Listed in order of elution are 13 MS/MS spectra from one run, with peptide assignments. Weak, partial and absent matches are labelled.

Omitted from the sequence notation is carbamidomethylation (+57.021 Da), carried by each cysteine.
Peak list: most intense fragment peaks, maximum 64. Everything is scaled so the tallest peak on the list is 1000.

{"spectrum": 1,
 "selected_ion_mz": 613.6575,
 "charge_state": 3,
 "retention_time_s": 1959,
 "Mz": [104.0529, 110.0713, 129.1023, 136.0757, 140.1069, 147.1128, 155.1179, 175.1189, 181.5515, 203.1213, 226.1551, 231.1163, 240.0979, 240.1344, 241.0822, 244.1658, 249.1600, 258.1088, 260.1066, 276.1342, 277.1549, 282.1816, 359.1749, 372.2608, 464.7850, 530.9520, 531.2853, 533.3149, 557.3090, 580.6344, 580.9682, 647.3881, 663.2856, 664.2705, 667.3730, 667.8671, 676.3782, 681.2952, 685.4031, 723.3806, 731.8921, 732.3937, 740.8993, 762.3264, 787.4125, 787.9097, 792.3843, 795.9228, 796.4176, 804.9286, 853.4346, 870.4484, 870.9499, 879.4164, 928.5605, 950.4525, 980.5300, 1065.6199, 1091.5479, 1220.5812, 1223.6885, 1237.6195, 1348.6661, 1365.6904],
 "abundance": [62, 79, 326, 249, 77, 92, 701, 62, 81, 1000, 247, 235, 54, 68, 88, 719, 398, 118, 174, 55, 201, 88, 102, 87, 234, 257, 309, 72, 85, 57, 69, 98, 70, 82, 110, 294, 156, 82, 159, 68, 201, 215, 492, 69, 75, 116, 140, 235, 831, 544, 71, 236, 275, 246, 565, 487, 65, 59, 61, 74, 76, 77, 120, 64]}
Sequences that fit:
1. VMQEQGTHPK[Propionyl]FQKPK: fairly confident, 85%
Modified residues: propionylation on K10
Precursor error: -0.1 ppm
Order not shown by the fragments: G6-T7, P9-K10, F11-Q12
Peaks accounted for: 104.0529: imm. M, 110.0713: imm. H, 129.1023: y1-H2O, 147.1128: y1, 203.1213: a2, 226.1551: y2-H2O, 231.1163: b2, 240.0979: internal QE-H2O, 244.1658: y2, 258.1088: internal QE, 260.1066: internal MQ, 276.1342: internal FQ, 282.1816: internal PK[Propionyl], 359.1749: b3, 372.2608: y3, 464.7850: y7^2, 533.3149: y8^2, 557.3090: internal PK[Propionyl]FQ, 580.6344: y14^3, 580.9682: y14^3 iso1, 647.3881: y5, 667.3730: y11-H2O^2, 667.8671: y11-NH3^2, 676.3782: y11^2, 685.4031: internal PK[Propionyl]FQK, 731.8921: y12-H2O^2, 732.3937: y12-H2O^2 iso1, 740.8993: y12^2, 795.9228: y13-H2O^2, 796.4176: y13-NH3^2, 804.9286: y13^2, 870.4484: y14^2, 870.9499: y14^2 iso1, 928.5605: y7, 1065.6199: y8, 1223.6885: y10

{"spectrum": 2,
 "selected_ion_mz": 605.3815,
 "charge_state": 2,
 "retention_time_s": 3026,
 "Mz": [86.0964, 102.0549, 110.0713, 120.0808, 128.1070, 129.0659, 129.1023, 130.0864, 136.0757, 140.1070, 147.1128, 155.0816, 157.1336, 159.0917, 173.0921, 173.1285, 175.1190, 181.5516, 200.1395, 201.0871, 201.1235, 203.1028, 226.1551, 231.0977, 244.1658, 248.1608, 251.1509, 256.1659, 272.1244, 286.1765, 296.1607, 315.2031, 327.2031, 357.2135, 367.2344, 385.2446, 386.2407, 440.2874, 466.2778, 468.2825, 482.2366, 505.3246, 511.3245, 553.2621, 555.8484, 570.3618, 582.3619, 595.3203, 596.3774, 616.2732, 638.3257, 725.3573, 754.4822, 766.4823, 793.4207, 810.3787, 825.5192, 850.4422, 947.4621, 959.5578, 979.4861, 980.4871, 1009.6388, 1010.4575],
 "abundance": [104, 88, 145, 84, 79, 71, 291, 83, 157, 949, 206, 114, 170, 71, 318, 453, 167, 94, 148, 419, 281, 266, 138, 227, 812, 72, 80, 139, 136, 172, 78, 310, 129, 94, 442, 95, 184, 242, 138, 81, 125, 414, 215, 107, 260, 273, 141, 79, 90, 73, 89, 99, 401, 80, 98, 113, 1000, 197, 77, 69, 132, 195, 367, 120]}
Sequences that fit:
1. VTK[Propionyl]PK[Propionyl]TAKPK: leaning, 70%
2. VTK[Propionyl]PKTAK[Propionyl]PK: doubtful, 15%
Peaks accounted for, taking the likeliest candidate: 129.1023: y1-H2O, 130.0864: y1-NH3, 147.1128: y1, 173.1285: a2, 201.1235: b2, 226.1551: y2-H2O, 244.1658: y2, 357.2135: internal K[Propionyl]TA, 367.2344: b3-H2O, 385.2446: b3, 505.3246: y8^2, 555.8484: y9^2, 582.3619: internal PK[Propionyl]TAK, 596.3774: prec-H2O^2, 825.5192: y7, 1009.6388: y8

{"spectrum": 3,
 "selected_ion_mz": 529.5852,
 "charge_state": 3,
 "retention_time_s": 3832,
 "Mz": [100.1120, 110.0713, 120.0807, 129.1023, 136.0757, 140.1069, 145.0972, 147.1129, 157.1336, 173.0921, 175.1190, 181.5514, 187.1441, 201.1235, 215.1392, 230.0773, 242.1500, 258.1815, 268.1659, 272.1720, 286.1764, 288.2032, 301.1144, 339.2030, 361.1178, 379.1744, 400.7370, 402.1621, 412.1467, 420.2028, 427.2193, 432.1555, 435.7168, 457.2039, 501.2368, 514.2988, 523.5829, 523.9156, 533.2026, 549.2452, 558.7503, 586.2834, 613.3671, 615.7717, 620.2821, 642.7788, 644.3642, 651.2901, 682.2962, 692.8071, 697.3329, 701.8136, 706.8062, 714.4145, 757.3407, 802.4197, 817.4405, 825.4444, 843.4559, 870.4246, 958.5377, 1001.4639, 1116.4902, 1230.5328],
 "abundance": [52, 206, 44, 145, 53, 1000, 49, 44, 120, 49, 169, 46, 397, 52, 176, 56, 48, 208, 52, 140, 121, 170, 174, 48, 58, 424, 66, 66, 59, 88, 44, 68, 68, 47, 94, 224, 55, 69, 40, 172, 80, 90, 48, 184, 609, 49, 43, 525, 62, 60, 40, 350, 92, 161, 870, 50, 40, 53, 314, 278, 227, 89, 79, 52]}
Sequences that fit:
1. K[Propionyl]TANDMIHAENMR: fairly confident, 90%
Modified residues: propionylation on K1
Precursor error: -0.2 ppm
Order not shown by the fragments: N11-M12
Peaks accounted for: 110.0713: imm. H, 145.0972: internal TA-CO, 157.1336: a1, 173.0921: internal TA, 175.1190: y1, 230.0773: internal ND, 258.1815: a2, 268.1659: b2-H2O, 286.1764: b2, 301.1144: internal AND, 339.2030: b3-H2O, 361.1178: internal NDM, 379.1744: y6^2, 402.1621: internal TAND, 420.2028: y3, 432.1555: internal ANDM, 435.7168: y7^2, 501.2368: y8^2, 523.5829: prec-H2O^3, 523.9156: prec-NH3^3, 549.2452: y4, 558.7503: y9^2, 586.2834: b5, 615.7717: y10^2, 620.2821: y5, 642.7788: y11-NH3^2, 651.2901: y11^2, 692.8071: y12-H2O^2, 701.8136: y12^2, 757.3407: y6, 870.4246: y7, 1001.4639: y8, 1116.4902: y9, 1230.5328: y10

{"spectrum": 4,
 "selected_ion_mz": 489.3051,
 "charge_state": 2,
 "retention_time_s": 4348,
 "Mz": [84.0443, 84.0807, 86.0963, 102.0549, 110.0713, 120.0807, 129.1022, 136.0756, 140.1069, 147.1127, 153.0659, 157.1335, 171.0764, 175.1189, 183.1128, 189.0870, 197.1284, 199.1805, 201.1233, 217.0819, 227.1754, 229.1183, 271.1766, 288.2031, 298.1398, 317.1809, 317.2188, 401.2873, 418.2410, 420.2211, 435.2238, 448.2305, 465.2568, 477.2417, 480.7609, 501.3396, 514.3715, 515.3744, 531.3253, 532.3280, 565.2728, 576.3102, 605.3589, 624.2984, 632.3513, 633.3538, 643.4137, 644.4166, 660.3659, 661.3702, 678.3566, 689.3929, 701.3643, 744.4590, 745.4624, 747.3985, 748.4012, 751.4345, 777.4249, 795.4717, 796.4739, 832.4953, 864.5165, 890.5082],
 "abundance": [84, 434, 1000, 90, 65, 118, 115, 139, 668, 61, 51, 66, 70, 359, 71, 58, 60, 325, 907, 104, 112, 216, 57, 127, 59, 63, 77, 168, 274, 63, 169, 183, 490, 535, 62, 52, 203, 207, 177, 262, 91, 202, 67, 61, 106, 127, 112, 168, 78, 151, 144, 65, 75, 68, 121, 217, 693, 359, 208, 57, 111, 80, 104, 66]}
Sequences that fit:
1. ILSYK[Propionyl]IGK: leaning, 70%
Peaks accounted for: 84.0807: imm. K-NH3, 86.0963: imm. L/I, 129.1022: y1-H2O, 136.0756: imm. Y, 147.1127: y1, 199.1805: a2, 227.1754: b2, 317.2188: y3, 501.3396: y4, 751.4345: y6, 864.5165: y7

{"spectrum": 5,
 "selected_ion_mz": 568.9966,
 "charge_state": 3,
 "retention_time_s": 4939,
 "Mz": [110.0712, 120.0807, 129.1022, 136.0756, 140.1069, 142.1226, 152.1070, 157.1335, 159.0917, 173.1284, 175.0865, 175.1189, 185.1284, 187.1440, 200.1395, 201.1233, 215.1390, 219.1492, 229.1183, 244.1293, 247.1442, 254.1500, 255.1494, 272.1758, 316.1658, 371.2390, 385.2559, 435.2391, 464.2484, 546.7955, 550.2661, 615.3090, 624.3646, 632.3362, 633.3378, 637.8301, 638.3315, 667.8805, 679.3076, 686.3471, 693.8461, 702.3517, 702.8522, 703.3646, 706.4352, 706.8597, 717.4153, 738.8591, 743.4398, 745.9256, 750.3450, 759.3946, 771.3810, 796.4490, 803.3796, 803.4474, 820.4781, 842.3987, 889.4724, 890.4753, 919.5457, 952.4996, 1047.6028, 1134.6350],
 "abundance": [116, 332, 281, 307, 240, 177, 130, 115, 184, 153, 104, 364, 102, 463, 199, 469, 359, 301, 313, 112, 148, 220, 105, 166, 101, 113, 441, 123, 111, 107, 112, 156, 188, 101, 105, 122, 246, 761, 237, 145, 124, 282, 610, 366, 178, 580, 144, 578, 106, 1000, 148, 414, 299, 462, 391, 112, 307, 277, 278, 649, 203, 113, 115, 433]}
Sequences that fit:
1. LTGVSISQVNHK[Propionyl]PLR: fairly confident, 85%
Modified residues: propionylation on K12
Precursor error: -0.2 ppm
Order not shown by the fragments: H11-K12, P13-L14
Peaks accounted for: 110.0712: imm. H, 175.1189: y1, 187.1440: a2, 215.1390: b2, 244.1293: internal GVS, 254.1500: b3-H2O, 385.2559: y3, 624.3646: y10^2, 667.8805: y11^2, 706.4352: y5, 717.4153: y12^2, 745.9256: y13^2, 796.4490: y14^2, 803.4474: y6-NH3, 820.4781: y6, 919.5457: y7, 1047.6028: y8, 1134.6350: y9

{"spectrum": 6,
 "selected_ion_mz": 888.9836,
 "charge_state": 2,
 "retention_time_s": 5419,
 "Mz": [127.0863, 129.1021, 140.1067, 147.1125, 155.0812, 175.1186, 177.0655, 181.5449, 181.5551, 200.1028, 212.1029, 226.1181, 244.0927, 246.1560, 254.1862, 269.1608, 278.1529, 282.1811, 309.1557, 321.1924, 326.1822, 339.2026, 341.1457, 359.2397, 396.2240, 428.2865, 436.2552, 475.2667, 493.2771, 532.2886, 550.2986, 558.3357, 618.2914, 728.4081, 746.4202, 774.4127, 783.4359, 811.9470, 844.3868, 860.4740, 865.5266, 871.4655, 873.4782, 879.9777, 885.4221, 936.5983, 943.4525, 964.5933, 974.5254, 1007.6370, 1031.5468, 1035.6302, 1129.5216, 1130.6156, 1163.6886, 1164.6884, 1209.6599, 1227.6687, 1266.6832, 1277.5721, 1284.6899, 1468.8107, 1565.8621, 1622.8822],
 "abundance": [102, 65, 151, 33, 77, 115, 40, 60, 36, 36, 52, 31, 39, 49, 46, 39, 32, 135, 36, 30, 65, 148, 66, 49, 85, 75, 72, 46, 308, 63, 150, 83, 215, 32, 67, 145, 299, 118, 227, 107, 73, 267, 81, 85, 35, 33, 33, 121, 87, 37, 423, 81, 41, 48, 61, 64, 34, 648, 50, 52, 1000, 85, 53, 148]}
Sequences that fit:
1. GPGPK[Propionyl]GPVGTVSEAQLAR: fairly confident, 90%
Modified residues: propionylation on K5
Precursor error: -0.2 ppm
Order not shown by the fragments: S12-E13, A14-Q15
Peaks accounted for: 127.0863: a2, 155.0812: b2, 175.1186: y1, 200.1028: internal AQ, 212.1029: b3, 246.1560: y2, 254.1862: internal PK[Propionyl]-CO, 282.1811: internal PK[Propionyl], 309.1557: b4, 339.2026: internal GPK[Propionyl], 359.2397: y3, 396.2240: internal GPK[Propionyl]G, 436.2552: internal PGPK[Propionyl], 475.2667: b5-H2O, 493.2771: b5, 532.2886: b6-H2O, 550.2986: b6, 558.3357: y5, 728.4081: b8-H2O, 746.4202: b8, 774.4127: y7, 783.4359: y15^2, 811.9470: y16^2, 860.4740: y17^2, 873.4782: y8, 879.9777: prec-H2O^2, 974.5254: y9, 1031.5468: y10, 1130.6156: y11, 1209.6599: y12-H2O, 1227.6687: y12, 1266.6832: y13-H2O, 1284.6899: y13, 1468.8107: y14, 1565.8621: y15, 1622.8822: y16

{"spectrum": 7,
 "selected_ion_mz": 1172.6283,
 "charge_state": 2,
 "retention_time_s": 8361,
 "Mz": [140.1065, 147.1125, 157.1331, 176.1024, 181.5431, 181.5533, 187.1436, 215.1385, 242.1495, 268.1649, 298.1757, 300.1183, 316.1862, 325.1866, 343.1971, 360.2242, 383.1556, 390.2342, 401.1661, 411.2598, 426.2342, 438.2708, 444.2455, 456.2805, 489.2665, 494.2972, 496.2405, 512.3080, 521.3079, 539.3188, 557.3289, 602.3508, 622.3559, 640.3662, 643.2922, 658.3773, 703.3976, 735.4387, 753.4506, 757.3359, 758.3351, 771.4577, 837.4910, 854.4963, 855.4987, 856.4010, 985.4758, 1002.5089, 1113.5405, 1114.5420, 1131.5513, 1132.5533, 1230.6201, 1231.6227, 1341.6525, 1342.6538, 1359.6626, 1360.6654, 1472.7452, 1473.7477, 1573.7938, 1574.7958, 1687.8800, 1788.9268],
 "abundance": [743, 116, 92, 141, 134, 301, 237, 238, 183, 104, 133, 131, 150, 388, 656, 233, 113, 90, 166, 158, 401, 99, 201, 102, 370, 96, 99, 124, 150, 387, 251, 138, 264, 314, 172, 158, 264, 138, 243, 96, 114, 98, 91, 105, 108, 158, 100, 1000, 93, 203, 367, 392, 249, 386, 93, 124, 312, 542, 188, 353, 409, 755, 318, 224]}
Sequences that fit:
1. TLTGK[Propionyl]TITLEVEPSDTIENVK: fairly confident, 90%
Modified residues: propionylation on K5
Precursor error: -0.0 ppm
Order not shown by the fragments: T1-L2, G4-K5, P13-D15, N19-V20
Peaks accounted for: 147.1125: y1, 187.1436: a2, 215.1385: b2, 242.1495: internal GK[Propionyl], 298.1757: b3-H2O, 300.1183: internal PSD, 316.1862: b3, 343.1971: y3-NH3, 360.2242: y3, 401.1661: internal PSDT, 444.2455: internal TGK[Propionyl]T, 456.2805: internal LTGK[Propionyl], 489.2665: y4, 539.3188: b5-H2O, 557.3289: b5, 602.3508: y5, 640.3662: b6-H2O, 643.2922: internal PSDTIE, 658.3773: b6, 703.3976: y6, 753.4506: b7-H2O, 771.4577: b7, 854.4963: b8-H2O, 855.4987: b8-H2O iso1, 985.4758: y9-NH3, 1002.5089: y9, 1113.5405: y10-H2O, 1131.5513: y10, 1132.5533: y10 iso1, 1230.6201: y11, 1341.6525: y12-H2O, 1342.6538: y12-H2O iso1, 1359.6626: y12, 1472.7452: y13, 1573.7938: y14, 1574.7958: y14 iso1

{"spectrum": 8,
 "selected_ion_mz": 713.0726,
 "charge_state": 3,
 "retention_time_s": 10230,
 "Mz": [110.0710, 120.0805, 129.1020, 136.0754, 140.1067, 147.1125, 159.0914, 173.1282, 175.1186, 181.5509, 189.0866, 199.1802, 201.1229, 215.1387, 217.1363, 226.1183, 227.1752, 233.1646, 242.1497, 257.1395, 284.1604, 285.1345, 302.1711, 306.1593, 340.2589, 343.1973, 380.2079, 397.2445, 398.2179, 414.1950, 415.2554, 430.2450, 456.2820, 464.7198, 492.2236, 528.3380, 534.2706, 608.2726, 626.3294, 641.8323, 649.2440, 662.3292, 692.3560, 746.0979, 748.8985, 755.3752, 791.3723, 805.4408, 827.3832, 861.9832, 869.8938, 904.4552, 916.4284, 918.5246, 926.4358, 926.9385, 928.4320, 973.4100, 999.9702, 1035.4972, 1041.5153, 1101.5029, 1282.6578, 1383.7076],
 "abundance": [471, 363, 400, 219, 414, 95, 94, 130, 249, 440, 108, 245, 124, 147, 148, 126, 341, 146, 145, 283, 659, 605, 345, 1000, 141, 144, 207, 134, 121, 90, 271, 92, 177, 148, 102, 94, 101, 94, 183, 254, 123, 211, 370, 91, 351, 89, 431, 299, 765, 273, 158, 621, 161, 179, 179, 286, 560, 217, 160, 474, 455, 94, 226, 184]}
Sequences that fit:
1. STLLLLLTGK[Propionyl]LTPTHGEMR: fairly confident, 90%
Modified residues: propionylation on K10
Precursor error: -0.8 ppm
Order not shown by the fragments: S1-T2, G9-K10, P13-H15, G16-E17
Peaks accounted for: 110.0710: imm. H, 175.1186: y1, 189.0866: b2, 199.1802: internal LL-CO, 215.1387: internal TL, 227.1752: internal LL, 242.1497: internal GK[Propionyl], 284.1604: b3-H2O, 302.1711: b3, 306.1593: y2, 340.2589: internal LLL, 343.1973: internal TGK[Propionyl], 397.2445: b4-H2O, 414.1950: y7^2, 415.2554: b4, 456.2820: internal LTGK[Propionyl], 464.7198: y8^2, 492.2236: y4, 528.3380: b5, 641.8323: y11^2, 692.3560: y12^2, 748.8985: y13^2, 805.4408: y14^2, 827.3832: y7, 861.9832: y15^2, 918.5246: y16^2, 928.4320: y8, 1041.5153: y9, 1282.6578: y11, 1383.7076: y12

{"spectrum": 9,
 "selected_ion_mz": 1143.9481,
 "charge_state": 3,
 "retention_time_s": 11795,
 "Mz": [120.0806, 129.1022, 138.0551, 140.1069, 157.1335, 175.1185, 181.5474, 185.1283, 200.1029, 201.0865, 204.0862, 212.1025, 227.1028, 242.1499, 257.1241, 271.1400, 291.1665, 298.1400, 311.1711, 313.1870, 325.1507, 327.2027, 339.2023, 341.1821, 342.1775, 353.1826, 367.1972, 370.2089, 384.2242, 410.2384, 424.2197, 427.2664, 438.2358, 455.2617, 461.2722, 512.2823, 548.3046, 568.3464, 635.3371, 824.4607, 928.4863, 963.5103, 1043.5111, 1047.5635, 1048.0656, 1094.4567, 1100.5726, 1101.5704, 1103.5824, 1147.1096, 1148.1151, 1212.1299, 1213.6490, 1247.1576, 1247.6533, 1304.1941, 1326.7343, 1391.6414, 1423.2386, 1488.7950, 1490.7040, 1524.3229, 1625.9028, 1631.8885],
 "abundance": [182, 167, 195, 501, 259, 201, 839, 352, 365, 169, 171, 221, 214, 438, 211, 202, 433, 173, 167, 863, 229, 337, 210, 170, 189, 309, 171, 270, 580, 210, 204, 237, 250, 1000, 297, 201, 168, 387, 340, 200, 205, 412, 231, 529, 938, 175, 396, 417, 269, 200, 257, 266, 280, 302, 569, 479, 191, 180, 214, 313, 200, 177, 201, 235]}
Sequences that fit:
1. ALQAAIQQLAEAQPEATAK[Propionyl]NLLHSLQSSGIGSK: fairly confident, 85%
Modified residues: propionylation on K19
Precursor error: -1.1 ppm
Order not shown by the fragments: A1-L2, A10-E11, A12-Q13, P14-N20, S24-Q26, G29-I30, G31-K33
Peaks accounted for: 129.1022: y1-H2O, 157.1335: a2, 185.1283: b2, 271.1400: internal QAA, 291.1665: y3, 298.1400: internal PEA, 313.1870: b3, 367.1972: b4-NH3, 370.2089: internal IQQ, 384.2242: b4, 427.2664: a5, 438.2358: b5-NH3, 455.2617: b5, 461.2722: y5, 548.3046: y6, 568.3464: b6, 635.3371: y7, 824.4607: b8, 963.5103: y10, 1047.5635: y20^2, 1048.0656: y20^2 iso1, 1100.5726: y11, 1101.5704: y11 iso1, 1147.1096: y22^2, 1213.6490: y12, 1247.1576: y24^2, 1247.6533: y24^2 iso1, 1326.7343: y13, 1423.2386: y27-NH3^2

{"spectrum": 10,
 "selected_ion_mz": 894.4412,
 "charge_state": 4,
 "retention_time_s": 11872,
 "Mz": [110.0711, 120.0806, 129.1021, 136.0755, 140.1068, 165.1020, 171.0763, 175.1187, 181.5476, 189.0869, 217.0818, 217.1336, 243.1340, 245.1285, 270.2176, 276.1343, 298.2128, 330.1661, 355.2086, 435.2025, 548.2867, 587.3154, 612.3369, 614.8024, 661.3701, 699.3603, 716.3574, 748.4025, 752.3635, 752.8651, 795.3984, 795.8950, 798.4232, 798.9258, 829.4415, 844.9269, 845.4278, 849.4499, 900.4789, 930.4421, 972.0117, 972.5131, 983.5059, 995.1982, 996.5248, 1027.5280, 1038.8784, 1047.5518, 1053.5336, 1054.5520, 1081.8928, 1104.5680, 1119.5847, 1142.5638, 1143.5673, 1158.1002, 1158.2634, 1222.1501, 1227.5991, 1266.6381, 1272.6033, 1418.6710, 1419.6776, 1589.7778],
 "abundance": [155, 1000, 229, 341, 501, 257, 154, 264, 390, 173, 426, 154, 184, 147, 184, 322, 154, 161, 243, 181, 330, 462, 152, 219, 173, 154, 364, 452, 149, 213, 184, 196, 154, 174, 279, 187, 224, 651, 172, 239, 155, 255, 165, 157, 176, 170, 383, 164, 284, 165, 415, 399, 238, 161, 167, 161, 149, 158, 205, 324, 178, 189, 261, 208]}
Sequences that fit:
1. K[Propionyl]LADQCTGLQGFLVFHSFGGGTGSGFTSLLMER: doubtful, 35%
Peaks accounted for: 110.0711: imm. H, 120.0806: imm. F, 175.1187: y1, 270.2176: a2, 298.2128: b2, 435.2025: y3, 548.2867: y4, 612.3369: b5, 614.8024: b11^2, 661.3701: y5, 748.4025: y6, 849.4499: y7, 930.4421: b8, 996.5248: y8, 1053.5336: y9, 1266.6381: y24^2

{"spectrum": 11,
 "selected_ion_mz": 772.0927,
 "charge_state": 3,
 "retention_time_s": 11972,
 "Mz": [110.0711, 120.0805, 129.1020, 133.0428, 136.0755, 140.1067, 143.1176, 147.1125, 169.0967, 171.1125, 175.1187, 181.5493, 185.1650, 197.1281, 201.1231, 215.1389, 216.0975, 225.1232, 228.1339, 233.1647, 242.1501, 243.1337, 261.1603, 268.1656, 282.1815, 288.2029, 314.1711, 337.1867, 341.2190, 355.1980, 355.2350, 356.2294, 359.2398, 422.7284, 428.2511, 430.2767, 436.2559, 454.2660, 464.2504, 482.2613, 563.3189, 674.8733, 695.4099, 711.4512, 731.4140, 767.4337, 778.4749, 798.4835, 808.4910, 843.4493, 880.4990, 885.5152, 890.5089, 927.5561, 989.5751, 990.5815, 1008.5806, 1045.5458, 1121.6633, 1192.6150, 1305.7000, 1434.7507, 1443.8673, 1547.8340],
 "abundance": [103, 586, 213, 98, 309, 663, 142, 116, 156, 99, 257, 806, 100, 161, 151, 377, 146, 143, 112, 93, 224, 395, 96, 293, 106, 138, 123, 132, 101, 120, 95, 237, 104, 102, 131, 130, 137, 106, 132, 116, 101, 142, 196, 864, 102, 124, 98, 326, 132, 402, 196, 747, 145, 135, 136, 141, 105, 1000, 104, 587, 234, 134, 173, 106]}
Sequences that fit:
1. ELAPAVSVLQLFCSSPK[Propionyl]AALR via the M+1 peak: fairly confident, 90%
Modified residues: propionylation on K17
Order not shown by the fragments: E1-L2, P4-A5, V6-V8, L9-Q10, P16-K17
Peaks accounted for: 120.0805: imm. F, 133.0428: imm. C(cam), 143.1176: internal AV-CO, 169.0967: internal AP, 171.1125: internal AV, 175.1187: y1, 215.1389: a2, 225.1232: b2-H2O, 233.1647: internal LF-CO, 242.1501: internal LQ, 243.1337: b2, 261.1603: internal LF, 268.1656: internal PAV, 282.1815: internal PK[Propionyl], 288.2029: y2, 314.1711: b3, 341.2190: internal VLQ, 355.1980: internal PAVS, 355.2350: internal LQL, 356.2294: y6^2, 359.2398: y3, 428.2511: internal SVLQ, 430.2767: y4, 454.2660: a5, 464.2504: b5-H2O, 482.2613: b5, 563.3189: b6-H2O, 711.4512: y6, 767.4337: b8, 798.4835: y7, 885.5152: y8, 1008.5806: b10, 1045.5458: y9, 1121.6633: b11, 1192.6150: y10, 1305.7000: y11

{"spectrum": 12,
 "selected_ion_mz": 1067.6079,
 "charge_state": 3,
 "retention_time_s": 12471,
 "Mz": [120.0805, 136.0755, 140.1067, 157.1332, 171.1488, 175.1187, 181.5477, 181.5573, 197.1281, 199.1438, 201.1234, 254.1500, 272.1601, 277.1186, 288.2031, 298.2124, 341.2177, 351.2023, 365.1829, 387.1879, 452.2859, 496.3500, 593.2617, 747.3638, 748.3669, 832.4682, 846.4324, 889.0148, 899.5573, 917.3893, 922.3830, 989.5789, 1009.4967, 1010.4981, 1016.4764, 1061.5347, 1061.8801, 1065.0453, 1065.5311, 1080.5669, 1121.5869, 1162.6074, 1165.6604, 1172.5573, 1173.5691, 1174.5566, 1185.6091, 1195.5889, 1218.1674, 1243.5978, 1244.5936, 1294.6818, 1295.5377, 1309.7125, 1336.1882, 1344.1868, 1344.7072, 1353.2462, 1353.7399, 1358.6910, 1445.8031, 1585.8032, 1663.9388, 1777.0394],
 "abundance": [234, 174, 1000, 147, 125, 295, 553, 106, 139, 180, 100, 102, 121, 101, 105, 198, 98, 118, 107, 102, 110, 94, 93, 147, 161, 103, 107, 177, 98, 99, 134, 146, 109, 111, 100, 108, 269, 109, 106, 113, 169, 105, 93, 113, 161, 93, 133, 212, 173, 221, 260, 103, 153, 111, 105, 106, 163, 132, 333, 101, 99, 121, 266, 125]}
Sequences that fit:
1. VVLK[Propionyl]SK[Propionyl]DDQVTVIGAGVTLHEALAAAELLK: tentative, 40%
Peaks accounted for: 171.1488: a2, 199.1438: b2, 496.3500: b4, 832.4682: y17^2, 889.0148: y18^2, 899.5573: y9, 1165.6604: y11, 1309.7125: y25^2, 1353.2462: y26^2, 1353.7399: y26^2 iso1, 1663.9388: y17, 1777.0394: y18

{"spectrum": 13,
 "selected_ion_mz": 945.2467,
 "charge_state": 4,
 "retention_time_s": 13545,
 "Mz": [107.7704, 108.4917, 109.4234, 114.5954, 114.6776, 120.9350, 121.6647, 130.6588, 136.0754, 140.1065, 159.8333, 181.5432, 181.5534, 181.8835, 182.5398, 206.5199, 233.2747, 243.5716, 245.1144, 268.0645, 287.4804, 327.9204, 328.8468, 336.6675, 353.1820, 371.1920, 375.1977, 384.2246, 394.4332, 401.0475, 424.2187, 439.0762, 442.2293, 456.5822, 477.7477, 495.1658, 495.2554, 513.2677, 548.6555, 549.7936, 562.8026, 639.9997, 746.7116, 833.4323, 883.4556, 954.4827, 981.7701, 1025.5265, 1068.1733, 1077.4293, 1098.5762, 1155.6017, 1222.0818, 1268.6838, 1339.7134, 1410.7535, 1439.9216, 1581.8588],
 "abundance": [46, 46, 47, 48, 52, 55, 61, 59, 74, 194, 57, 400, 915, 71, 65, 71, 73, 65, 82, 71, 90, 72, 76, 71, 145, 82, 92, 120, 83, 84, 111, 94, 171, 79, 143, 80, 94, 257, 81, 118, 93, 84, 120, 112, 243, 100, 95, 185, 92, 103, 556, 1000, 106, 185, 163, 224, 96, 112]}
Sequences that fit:
1. EGK[Propionyl]AAEAVAAAVGTGATTAAVMAAAGIAAIGPAK[Propionyl]ELEAER: tentative, 40%
Peaks accounted for: 353.1820: b3-H2O, 371.1920: b3, 375.1977: y3, 384.2246: internal GK[Propionyl]AA, 424.2187: b4-H2O, 442.2293: b4, 477.7477: b10^2, 495.2554: b5-H2O, 513.2677: b5, 549.7936: y9^2, 562.8026: b12^2, 833.4323: b19-H2O^2, 883.4556: b9, 954.4827: b10, 1025.5265: b11, 1098.5762: y9, 1155.6017: y10, 1268.6838: y11, 1339.7134: y12, 1410.7535: y13

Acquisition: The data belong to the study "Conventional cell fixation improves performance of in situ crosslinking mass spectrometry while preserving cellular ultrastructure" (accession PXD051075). Species in the dataset: Escherichia coli and Homo sapiens. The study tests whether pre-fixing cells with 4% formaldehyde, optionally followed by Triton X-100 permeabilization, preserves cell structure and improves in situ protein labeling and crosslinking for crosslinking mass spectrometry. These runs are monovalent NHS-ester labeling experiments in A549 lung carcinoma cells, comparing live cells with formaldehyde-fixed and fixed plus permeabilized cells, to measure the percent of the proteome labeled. Live, formaldehyde-fixed or fixed+permeabilized A549 cells labeled with 1 mM NHS ester for 30 min, Tris-quenched, formaldehyde reversed by boiling, SP3 cleanup, trypsin digest, C18 ZipTip; nanoLC C18 50 cm, Orbitrap Eclipse DDA stepped HCD. Conditions of this sample: strain: A549; material: cells; treatment: 4% formaldehyde fixation; dose: 1 mM labeling reagent; time: 30 min labeling; medium: Ham's F-12K with 10% FBS. Proteins were digested with trypsin. The instrument was Orbitrap Eclipse, and the fragmentation method was HCD.